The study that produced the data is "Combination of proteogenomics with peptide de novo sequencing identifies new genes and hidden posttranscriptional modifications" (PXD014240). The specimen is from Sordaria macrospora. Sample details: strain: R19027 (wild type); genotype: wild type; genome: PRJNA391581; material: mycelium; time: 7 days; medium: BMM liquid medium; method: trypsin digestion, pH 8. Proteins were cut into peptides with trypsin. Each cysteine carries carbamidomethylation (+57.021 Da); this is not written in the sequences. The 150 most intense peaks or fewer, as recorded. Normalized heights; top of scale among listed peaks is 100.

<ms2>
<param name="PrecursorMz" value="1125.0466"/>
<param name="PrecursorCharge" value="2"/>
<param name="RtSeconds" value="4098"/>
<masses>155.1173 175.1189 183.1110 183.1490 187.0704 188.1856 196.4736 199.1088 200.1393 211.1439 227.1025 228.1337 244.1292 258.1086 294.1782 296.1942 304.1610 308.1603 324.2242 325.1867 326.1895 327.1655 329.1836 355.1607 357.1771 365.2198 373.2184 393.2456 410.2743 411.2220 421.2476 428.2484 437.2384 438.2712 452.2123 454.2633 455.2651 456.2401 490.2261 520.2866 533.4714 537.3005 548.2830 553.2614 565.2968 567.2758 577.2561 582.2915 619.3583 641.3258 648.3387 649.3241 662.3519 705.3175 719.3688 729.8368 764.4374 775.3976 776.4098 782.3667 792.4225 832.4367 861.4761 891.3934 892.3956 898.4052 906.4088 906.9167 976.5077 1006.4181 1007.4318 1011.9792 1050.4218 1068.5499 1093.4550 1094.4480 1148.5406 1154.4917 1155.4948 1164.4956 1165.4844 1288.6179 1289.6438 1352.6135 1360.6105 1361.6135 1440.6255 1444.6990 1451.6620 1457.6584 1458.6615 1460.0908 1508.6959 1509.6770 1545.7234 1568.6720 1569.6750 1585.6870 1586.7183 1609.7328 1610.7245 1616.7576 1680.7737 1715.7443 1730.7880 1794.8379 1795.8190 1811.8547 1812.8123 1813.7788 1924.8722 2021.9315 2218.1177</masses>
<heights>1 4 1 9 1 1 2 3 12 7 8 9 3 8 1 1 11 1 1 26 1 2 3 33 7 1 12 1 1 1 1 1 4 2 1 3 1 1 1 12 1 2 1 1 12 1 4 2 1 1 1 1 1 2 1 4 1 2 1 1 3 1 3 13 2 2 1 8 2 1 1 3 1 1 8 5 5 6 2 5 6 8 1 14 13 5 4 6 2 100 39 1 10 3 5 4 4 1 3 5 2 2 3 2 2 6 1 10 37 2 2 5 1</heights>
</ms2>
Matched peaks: 175.1189 -> y1+ +R | 304.1610 -> y2+ +E | 490.2261 -> y4+ +AD | 577.2561 -> y5+ +S | 705.3175 -> y6+ +Q | 891.3934 -> y7+ +W | 1006.4181 -> y8+ +D | 1093.4550 -> y9+ +S | 1164.4956 -> y10+ +A | 1360.6105 -> y12+ +PV | 1457.6584 -> y13+ +P | 906.4088 -> y16++ +PEQ | 1924.8722 -> y17+ +L | 2021.9315 -> y18+ +P | 228.1337 -> b2+ +NL | 325.1867 -> b3+ +P | 438.2712 -> b4+ +L | 792.4225 -> b7+ +PEQ | 1440.6255 -> y13-NH3+ | 1568.6720 -> y14-NH3+ | 308.1603 -> b3-NH3+ | 421.2476 -> b4-NH3+ | 775.3976 -> b7-NH3+ | 200.1393 -> a2+ | 410.2743 -> a4+ | 183.1490 -> internal-LP-CO | 199.1088 -> internal-PE-CO | 211.1439 -> internal-LP | 227.1025 -> internal-PE | 294.1782 -> internal-PPV | 355.1607 -> internal-PEQ | 365.2198 -> internal-PPVA | 437.2384 -> internal-PLPE | 452.2123 -> internal-PEQP | 565.2968 -> internal-PLPEQ | 567.2758 -> internal-PPVASD | 662.3519 -> internal-PLPEQP | 326.1895 -> b3+ isotope | 892.3956 -> y7+ isotope | 1361.6135 -> y12+ isotope | 1458.6615 -> y13+ isotope | 1569.6750 -> y14-NH3+ isotope
Shortlist:
  NLPLPEQPPVASDWQSADER [confident]
Elemental formula: C98H149N27O34
Calculated mass: 2248.0760 Da
Matched intensity: 59%
Source protein: Uncharacterized protein (SMACR_07838, A0A8S8ZTI9)
Probably co-isolated: ADAVVNATGVGM(ox)GDDELVFPTR [z=2] - 187.0704 -> b2+ | 258.1086 -> b3+ | 357.1771 -> b4+ | 373.2184 -> y3+ | 520.2866 -> y4+ | 619.3583 -> y5+ | 641.3258 -> b7+ | 861.4761 -> y7+ | 976.5077 -> y8+ | 1352.6135 -> y12+ | 1508.6959 -> y14+ | 1730.7880 -> b18+ | 1794.8379 -> y17+